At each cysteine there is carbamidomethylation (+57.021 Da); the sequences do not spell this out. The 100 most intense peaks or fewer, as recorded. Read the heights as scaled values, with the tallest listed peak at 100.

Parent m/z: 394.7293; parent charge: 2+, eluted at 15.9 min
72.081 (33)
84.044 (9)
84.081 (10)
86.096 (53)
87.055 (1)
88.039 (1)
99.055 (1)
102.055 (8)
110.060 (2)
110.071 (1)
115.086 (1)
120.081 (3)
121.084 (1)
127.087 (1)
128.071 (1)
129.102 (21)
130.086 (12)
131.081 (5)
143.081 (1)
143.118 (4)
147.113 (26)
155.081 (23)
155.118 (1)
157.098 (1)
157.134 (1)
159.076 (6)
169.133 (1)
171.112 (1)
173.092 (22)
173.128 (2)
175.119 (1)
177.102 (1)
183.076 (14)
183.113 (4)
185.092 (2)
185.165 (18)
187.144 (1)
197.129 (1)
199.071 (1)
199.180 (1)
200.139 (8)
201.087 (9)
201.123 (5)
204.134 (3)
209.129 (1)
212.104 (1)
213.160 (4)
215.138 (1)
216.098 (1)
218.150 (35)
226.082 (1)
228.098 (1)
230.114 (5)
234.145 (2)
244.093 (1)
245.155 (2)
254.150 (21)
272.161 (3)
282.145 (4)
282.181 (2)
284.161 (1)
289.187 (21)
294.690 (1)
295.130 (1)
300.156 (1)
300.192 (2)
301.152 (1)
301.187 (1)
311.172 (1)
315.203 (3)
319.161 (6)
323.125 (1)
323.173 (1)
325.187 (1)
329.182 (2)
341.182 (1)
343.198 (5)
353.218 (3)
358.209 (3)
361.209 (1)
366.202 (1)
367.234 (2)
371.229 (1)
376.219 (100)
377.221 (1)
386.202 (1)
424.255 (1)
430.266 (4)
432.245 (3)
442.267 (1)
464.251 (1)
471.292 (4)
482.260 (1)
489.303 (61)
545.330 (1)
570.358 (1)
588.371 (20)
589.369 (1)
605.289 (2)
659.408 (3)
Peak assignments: 147.113 y1 +K, 218.150 y2 +A, 289.187 y3 +A, 376.219 y4 +S, 489.303 y5 +I, 245.155 y5^2+, 588.371 y6 +V, 294.690 y6^2+, 659.408 y7 +A, 201.087 b2 +EA, 300.156 b3 +V, 129.102 y1-H2O, 130.086 y1-NH3, 200.139 y2-H2O, 201.123 y2-NH3, 358.209 y4-H2O, 471.292 y5-H2O, 570.358 y6-H2O, 183.076 b2-H2O, 282.145 b3-H2O, 482.260 b5-H2O, 102.055 a1, 173.092 a2, 272.161 a3, 115.086 int AA-CO, 131.081 int SA-CO, 143.081 int AA, 143.118 int AV-CO, 159.076 int SA, 171.112 int AV, 185.165 int VI-CO, 212.104 int SAA-H2O, 213.160 int VI, 230.114 int SAA, 282.181 int VIS-H2O, 300.192 int VIS, 343.198 int ISAA, 371.229 int AVIS, 72.081 immonium V, 84.044 immonium E-H2O, 84.081 immonium K-NH3, 86.096 immonium L/I, 377.221 y4 M+1, 589.369 y6 M+1
Peptide: EAVISAAK
Certainty: 99%
Other contenders: none found
Elemental formula: C34H61N9O12; Theoretical neutral mass: 787.4440 Da; Mass error: +0.1 ppm; Matched intensity: 82%; Bond coverage: 7 of 7; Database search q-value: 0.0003; Precursor neutral mass: 787.444 Da; Residues the ladder does not order: none

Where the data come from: Taxonomy: Lathyrus oleraceus. Recorded for this sample: material: chloroplast membrane fraction; extract: sucrose gradient membrane fraction, in-gel tryptic digest. The digesting enzyme was trypsin. Measurements were performed with Orbitrap Eclipse as the instrument.